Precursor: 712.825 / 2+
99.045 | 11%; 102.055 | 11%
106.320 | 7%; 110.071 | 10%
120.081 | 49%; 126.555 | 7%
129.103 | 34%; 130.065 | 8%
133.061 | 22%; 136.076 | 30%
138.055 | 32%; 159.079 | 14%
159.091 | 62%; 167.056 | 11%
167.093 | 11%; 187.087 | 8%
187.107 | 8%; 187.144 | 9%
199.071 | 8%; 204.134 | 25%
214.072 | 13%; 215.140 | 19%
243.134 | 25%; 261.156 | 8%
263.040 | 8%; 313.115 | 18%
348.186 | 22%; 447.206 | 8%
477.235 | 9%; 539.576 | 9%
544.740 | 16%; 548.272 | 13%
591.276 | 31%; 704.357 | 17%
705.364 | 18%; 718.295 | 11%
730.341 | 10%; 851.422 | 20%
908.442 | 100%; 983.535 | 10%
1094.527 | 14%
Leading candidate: no peptide assigned

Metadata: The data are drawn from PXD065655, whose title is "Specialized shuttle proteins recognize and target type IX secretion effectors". The sample material stems from Flavobacterium johnsoniae. The protease used was trypsin. Measurements were performed with Q Exactive Plus as the instrument. Multiply charged fragments may be listed at their singly charged m/z, since the data were charge-deconvoluted.